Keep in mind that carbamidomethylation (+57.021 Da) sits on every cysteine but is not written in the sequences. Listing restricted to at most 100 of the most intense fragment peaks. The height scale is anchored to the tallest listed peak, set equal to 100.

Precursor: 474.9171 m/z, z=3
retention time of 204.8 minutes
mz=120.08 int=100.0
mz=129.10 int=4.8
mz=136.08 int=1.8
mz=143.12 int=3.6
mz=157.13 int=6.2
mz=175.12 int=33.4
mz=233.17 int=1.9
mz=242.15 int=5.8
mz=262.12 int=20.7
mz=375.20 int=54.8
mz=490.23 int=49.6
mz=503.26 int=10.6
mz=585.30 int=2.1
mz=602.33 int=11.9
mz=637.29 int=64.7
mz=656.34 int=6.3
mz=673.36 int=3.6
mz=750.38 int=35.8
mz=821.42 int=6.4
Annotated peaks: 175.12: y1, 490.23: y4, 637.29: y5, 750.38: y6, 821.42: y7, 262.12: b2, 375.20: b3, 503.26: b4, 602.33: b5, 673.36: b6, 585.30: b5-NH3, 656.34: b6-NH3, 242.15: int(LQ), 120.08: immonium F
Sequence: FNLQVALFDAER (high)
Elemental formula: C65H99N17O19
Calculated mass: 1421.7303 Da
Intensity explained: 96%
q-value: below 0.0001
Protein: RNA polymerase-associated protein RapA (rapA, Q88NR0)
Location: 223-234
Protein's organism: Pseudomonas putida
Observed mass: 1421.729 Da
Stretches of unproven order: F1-N2, D9-E11

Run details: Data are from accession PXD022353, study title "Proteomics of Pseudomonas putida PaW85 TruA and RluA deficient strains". Derived from Pseudomonas putida KT2440. The sample: strain: PaW85 (KT2440 isogenic); material: whole cells; genotype: rluA deletion; medium: M9 glucose + casamino acids; time: mid-log phase. Peptides were produced with trypsin as the protease. Instrument = LTQ Orbitrap XL.